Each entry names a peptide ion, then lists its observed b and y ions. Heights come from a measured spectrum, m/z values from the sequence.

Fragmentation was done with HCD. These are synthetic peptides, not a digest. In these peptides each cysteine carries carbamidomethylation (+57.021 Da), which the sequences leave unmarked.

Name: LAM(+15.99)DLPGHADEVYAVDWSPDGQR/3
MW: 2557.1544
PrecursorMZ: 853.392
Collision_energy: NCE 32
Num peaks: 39
175.119 130 y1+
185.128 90 b2+
286.643 70 y5++
303.178 20 y2+
330.159 20 y6++
332.164 50 b3+
360.199 769 y3+
423.199 10 y7++
447.191 230 b4+
475.226 50 y4+
519.240 30 b10++
530.246 10 y9++
560.275 120 b5+
572.279 889 y5+
583.761 310 b11++
633.295 180 b12++
659.311 919 y6+
714.827 70 b13++
750.345 70 b14++
845.390 959 y7+
851.408 50 b8+
922.445 40 b9+
960.417 999 y8+
999.951 80 y18++
1037.472 40 b10+
1042.475 30 b19++
1056.493 20 y19++
1059.485 440 y9+
1130.522 330 y10+
1166.515 240 b11+
1265.583 350 b12+
1293.586 150 y11+
1392.654 20 y12+
1428.646 80 b13+
1499.683 80 b14+
1521.697 10 y13+
1598.752 10 b15+
1636.724 10 y14+
1713.779 30 b16+

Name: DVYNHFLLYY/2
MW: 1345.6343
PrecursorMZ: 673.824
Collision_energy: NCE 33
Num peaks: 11
182.081 569 y1+
215.103 40 b2+
345.145 569 y2+
378.166 10 b3+
388.672 10 b6++
492.209 20 b4+
629.268 320 b5+
776.336 679 b6+
889.420 999 b7+
1002.504 739 b8+
1165.568 70 b9+

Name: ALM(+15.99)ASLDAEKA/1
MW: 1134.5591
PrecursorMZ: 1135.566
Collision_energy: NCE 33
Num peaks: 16
185.128 110 b2+
218.150 400 y2+
332.164 999 b3+
403.201 370 b4+
418.230 519 y4+
490.233 490 b5+
533.257 829 y5+
603.317 120 b6+
646.341 509 y6+
718.344 410 b7+
733.373 460 y7+
789.381 210 b8+
804.410 300 y8+
918.424 230 b9+
951.445 170 y9+
1064.529 140 y10+

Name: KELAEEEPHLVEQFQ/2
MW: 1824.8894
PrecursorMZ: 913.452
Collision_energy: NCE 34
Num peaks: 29
147.076 669 y1+
258.145 210 b2+
294.145 659 y2+
371.229 230 b3+
422.203 60 y3+
442.266 130 b4+
532.256 999 b9++
551.246 30 y4+
571.309 110 b5+
588.798 410 b10++
638.333 200 b11++
650.314 10 y5+
700.351 110 b6+
702.854 270 b12++
763.398 10 y6+
766.883 160 b13++
829.394 330 b7+
840.417 30 b14++
900.457 60 y7+
926.447 120 b8+
997.510 170 y8+
1063.505 190 b9+
1126.553 20 y9+
1176.589 180 b10+
1255.595 30 y10+
1275.658 160 b11+
1384.638 20 y11+
1404.701 60 b12+
1455.675 20 y12+

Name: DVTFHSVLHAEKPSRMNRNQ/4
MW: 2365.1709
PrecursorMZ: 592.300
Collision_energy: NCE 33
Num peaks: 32
147.076 300 y1+
215.103 509 b2+
261.119 20 y2+
316.150 210 b3+
417.220 20 y3+
444.226 70 y11+++
453.222 20 y7++
489.913 360 y12+++
501.749 230 y8++
518.764 90 b9++
527.607 90 y13+++
531.263 20 y4+
554.283 110 b10++
560.630 60 y14+++
565.796 380 y9++
589.641 390 y15+++
600.278 40 b5+
618.804 10 b11++
630.317 440 y10++
635.327 999 y16+++
662.304 30 y5+
665.836 719 y11++
684.350 280 y17+++
687.310 40 b6+
718.032 509 y18+++
734.365 390 y12++
786.378 50 b7+
790.907 270 y13++
840.442 180 y14++
883.958 440 y15++
899.462 80 b8+
952.487 80 y16++

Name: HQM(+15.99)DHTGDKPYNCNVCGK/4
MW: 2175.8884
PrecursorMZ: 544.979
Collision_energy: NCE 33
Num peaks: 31
147.113 400 y1+
204.134 599 y2+
266.125 300 b2+
333.127 599 b5++
364.165 999 y3+
369.157 100 y6++
383.650 350 b6++
442.856 100 b11+++
463.233 400 y4+
469.675 400 b8++
528.187 350 b4+
533.722 300 b9++
534.214 350 b13+++
550.577 200 y14+++
556.237 350 y9++
572.228 100 b14+++
577.276 500 y5+
605.251 150 b15+++
620.284 200 y10++
637.931 150 y16+++
663.780 200 b11++
665.246 150 b5+
680.617 150 y17+++
706.308 649 y12++
737.307 699 y6+
756.832 849 y13++
851.350 500 y7+
857.839 150 b14++
907.373 50 b15++
1014.413 100 y8+
1111.466 450 y9+

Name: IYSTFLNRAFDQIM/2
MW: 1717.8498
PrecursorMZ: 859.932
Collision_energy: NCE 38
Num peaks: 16
150.058 320 y1+
263.142 250 y2+
277.155 759 b2+
364.187 130 b3+
465.234 60 b4+
880.435 80 y7+
994.477 290 y8+
995.531 280 b8+
1066.568 160 b9+
1107.562 330 y9+
1213.636 140 b10+
1254.630 240 y10+
1328.663 999 b11+
1355.678 160 y11+
1442.710 589 y12+
1456.722 250 b12+